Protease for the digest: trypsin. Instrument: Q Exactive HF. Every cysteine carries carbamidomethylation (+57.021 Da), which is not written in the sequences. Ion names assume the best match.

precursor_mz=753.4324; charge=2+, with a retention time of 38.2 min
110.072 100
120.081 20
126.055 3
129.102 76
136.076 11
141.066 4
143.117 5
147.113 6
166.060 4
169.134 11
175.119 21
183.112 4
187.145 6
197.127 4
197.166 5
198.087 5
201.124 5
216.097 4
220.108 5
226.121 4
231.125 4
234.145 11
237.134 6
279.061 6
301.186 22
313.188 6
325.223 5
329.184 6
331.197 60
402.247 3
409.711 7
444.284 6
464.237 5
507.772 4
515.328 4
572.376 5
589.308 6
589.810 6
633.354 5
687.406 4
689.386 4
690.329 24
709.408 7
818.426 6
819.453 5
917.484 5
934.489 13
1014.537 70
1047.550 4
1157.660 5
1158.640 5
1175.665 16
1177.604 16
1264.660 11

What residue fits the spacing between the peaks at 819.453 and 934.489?
Observed difference: 115.036. Matching residue: aspartate (D). Residue mass: 115.027.

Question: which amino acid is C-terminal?
Lysine (K).

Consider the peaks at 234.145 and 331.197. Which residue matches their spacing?
The residue mass of proline (P) is 97.053, which matches the gap of 97.052.

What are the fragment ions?
147.113 y1 | 234.145 y2 | 331.197 y3 | 444.284 y4 | 572.376 y5 | 687.406 y6 | 689.386 y12²⁺ | 819.453 b7 | 934.489 b8 | 1175.665 b10 | 129.102 y1-H2O | 313.188 y3-H2O | 1157.660 b10-H2O | 1158.640 b10-NH3 | 136.076 imm(Y)

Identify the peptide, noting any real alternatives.
KLAETYIDKLPSK - firm

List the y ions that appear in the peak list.
y1, y2, y3, y4, y5, y6 and y12.